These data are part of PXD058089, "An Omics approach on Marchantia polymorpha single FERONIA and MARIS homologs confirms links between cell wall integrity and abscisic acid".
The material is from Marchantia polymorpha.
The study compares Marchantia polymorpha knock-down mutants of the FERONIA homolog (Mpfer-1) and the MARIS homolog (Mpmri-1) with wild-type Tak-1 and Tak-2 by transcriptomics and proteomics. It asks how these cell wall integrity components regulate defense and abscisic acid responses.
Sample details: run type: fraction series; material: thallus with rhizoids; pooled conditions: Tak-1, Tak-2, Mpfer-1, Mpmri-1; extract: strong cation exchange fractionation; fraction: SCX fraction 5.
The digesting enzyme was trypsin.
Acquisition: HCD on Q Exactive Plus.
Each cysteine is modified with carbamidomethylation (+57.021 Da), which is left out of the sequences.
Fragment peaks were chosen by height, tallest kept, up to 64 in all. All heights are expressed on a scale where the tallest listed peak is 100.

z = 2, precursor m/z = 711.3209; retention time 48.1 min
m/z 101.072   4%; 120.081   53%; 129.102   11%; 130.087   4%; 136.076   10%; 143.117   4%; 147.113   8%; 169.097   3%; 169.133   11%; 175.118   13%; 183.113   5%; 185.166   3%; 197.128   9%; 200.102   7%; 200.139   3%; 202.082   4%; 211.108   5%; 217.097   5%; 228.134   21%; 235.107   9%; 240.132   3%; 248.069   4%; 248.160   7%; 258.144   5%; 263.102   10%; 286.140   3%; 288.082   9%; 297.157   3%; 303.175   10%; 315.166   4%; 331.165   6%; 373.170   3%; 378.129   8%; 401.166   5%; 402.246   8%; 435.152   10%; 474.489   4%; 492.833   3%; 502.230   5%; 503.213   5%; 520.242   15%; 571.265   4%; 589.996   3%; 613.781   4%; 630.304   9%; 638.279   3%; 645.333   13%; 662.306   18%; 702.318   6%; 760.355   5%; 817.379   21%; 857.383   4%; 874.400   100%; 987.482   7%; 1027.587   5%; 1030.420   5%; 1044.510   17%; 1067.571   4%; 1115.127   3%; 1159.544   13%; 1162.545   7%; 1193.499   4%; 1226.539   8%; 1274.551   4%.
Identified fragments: 175.118 y1 | 303.175 y2 | 402.246 y3 | 645.333 y5 | 760.355 y6 | 817.379 y7 | 874.400 y8 | 987.482 y9 | 1044.510 y10 | 1159.544 y11 | 1274.551 y12 | 263.102 b2 | 378.129 b3 | 435.152 b4 | 857.383 y8-NH3 | 571.265 y11-H2O^2 | 235.107 a2 | 702.318 precursor-H2O^2 | 200.139 internal-VQ-CO | 228.134 internal-VQ | 286.140 internal-DGL | 288.082 internal-DDG | 401.166 internal-DDGL | 101.072 imm. Q | 120.081 imm. F
Interpretation: FDDGLGGDNEVQR
Match confidence: 99%
Modified residues: none
Monoisotopic mass: 1420.6219 Da
Bond coverage: 11 of 12
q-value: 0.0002
Protein's organism: Marchantia polymorpha
Precursor neutral mass: 1420.627 Da
Order taken from the database: N9-E10